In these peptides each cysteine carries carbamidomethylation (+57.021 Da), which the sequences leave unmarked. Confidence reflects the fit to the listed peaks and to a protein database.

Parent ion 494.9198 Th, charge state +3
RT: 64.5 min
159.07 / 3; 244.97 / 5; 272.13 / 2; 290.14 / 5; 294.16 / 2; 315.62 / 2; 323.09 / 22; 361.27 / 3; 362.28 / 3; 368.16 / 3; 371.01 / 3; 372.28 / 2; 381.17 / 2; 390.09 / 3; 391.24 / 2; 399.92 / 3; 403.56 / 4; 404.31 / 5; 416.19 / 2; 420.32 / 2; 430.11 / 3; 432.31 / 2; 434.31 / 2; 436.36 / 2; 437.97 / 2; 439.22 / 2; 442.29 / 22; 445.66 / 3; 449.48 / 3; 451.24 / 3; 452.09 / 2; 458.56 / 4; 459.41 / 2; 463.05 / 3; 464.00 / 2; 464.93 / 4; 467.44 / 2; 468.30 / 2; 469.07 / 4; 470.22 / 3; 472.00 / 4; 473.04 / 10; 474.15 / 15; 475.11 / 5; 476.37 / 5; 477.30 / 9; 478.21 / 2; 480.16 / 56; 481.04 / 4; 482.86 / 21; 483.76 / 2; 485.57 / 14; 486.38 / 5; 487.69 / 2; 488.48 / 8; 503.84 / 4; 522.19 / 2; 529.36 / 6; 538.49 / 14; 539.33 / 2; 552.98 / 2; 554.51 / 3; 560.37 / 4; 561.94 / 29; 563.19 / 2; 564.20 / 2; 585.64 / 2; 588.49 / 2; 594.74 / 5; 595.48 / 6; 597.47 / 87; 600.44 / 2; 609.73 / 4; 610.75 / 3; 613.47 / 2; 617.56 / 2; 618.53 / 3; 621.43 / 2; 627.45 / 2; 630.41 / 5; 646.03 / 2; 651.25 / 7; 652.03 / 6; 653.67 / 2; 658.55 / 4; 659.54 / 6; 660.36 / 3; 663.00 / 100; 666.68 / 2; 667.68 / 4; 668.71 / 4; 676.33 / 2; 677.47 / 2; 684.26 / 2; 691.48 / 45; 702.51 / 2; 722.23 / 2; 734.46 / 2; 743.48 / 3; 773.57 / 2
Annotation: {"529.36": "y4", "630.41": "y5 +T", "743.48": "y6 +I", "561.94": "y9++ +MTF", "597.47": "y10++ +A", "663.00": "y11++ +M", "442.29": "y11+++", "691.48": "y12++ +G", "159.07": "b2 +TG", "290.14": "b3 +M", "474.15": "b5-H2O", "475.11": "b5-H2O M+1"}
Candidate: TGMAMTFITPREK (0.99)
Modifications: none
Monoisotopic mass: 1481.7371 Da
Matched intensity: 45%
Protein: DEAD-box ATP-dependent RNA helicase CshA (cshA, P96614)
Species: Bacillus subtilis

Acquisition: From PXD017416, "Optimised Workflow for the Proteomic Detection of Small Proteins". This sample is of Bacillus subtilis subsp. subtilis str. 168 origin. Digestion was done with trypsin. MS2 fragmentation method: CID. Fragment masses are of low resolution, good to about 0.5 m/z.